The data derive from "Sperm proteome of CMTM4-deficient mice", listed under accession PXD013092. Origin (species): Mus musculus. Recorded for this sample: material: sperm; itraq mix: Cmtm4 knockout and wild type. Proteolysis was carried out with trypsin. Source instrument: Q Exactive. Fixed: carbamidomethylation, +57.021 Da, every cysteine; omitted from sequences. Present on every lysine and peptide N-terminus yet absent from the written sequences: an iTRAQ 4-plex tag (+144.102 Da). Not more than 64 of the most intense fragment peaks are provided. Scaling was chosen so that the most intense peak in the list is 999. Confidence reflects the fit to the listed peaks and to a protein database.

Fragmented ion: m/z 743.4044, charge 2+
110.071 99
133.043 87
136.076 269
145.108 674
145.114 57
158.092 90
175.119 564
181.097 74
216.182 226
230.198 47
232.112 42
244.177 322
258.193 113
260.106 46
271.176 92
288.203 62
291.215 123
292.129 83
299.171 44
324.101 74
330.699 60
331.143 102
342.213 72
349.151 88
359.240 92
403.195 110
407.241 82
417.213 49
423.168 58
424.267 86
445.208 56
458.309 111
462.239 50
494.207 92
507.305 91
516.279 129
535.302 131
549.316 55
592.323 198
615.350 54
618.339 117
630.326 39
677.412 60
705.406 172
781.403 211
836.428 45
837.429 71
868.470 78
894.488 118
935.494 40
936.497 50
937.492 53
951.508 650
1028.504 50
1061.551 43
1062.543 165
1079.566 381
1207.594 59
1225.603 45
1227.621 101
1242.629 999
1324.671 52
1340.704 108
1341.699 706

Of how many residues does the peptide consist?
Residues: 11.

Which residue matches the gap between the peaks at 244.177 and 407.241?
Subtraction gives 163.064, which matches the residue mass of tyrosine (Y) (163.063).

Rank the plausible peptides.
* VYQGLYCVAIR (prob. 0.99)

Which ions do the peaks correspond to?
ion	m/z
y10	1242.63
whole tag	145.11
y8	951.51
y1	175.12
y9	1079.57
b1	244.18
Imm-Y	136.08
a1	216.18
y6	781.40
b4	592.32
b5	705.41
y9-NH3	1062.54
b3	535.30
y7	894.49
y5	618.34
y4	458.31
CVA internal	331.14
GLYC internal	494.21
y2-NH3	271.18
y3	359.24
a3	507.31
y1-NH3	158.09
YQG internal	349.15
Imm-C(cam)	133.04
YQ internal	292.13
b2	407.24
b6	868.47
YC internal	324.10
y3-NH3	342.21
y2	288.20
a5	677.41
YCV internal	423.17
b7	1028.50
CV internal	260.11
y10-NH3	1225.60
QGL internal	299.17
CV-CO internal	232.11

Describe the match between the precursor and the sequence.
The theoretical value, m/z 743.4039, yields a relative error of +0.7 ppm.